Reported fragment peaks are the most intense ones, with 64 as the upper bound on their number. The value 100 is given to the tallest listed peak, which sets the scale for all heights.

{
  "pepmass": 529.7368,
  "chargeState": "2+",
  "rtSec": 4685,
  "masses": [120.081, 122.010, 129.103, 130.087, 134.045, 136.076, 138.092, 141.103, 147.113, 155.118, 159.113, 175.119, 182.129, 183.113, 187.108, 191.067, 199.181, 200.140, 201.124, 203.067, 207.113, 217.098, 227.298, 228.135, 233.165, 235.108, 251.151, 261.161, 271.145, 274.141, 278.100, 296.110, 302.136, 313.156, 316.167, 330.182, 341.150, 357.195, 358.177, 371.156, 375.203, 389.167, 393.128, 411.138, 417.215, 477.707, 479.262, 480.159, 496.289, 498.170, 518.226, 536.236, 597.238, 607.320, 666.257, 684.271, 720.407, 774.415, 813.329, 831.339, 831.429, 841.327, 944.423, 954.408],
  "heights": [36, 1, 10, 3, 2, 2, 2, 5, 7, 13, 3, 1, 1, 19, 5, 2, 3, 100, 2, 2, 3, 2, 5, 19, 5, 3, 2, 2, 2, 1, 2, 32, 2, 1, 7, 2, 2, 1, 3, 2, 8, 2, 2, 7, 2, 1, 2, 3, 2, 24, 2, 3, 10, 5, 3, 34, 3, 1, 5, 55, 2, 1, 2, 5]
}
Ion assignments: {"147.113": "y(1) +K", "296.110": "y(2) +C(mmts)", "411.138": "y(3) +D", "498.170": "y(4) +S", "597.238": "y(5) +V", "684.271": "y(6) +S", "831.339": "y(7) +F", "944.423": "y(8) +L", "228.135": "b(2) +NL", "375.203": "b(3) +F", "129.103": "y(1)-18", "130.087": "y(1)-17", "278.100": "y(2)-18", "393.128": "y(3)-18", "480.159": "y(4)-18", "666.257": "y(6)-18", "813.329": "y(7)-18", "357.195": "b(3)-18", "358.177": "b(3)-17", "200.140": "a(2)", "159.113": "int(SV-28)", "187.108": "int(SV)", "203.067": "int(SD)", "207.113": "int(FS-28)", "217.098": "int(FS-18)", "233.165": "int(LF-28)", "235.108": "int(FS)", "261.161": "int(LF)", "274.141": "int(SVS)", "302.136": "int(VSD)", "389.167": "int(SVSD)", "120.081": "Imm-F"}
Hits:
1. NLFSVSDC(mmts)K [0.99]
Modifications: methylthio (MMTS) blocking on C8
Elemental formula: C44H71N11O15S2
Calculated monoisotopic mass: 1057.4573 Da
Precursor error: +1.7 ppm
Bonds covered: 8 of 8
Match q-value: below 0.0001
Precursor neutral mass: 1057.459 Da

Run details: The biological material was derived from Arabidopsis thaliana. Experimental condition: strain: Col-0; material: seedlings, 7-day-old; extract: streptavidin pull-down of biotinylated proteins, on-bead trypsin digest. Digestion of the proteins employed trypsin. Instrument = Orbitrap Exploris 480; fragmentation = HCD.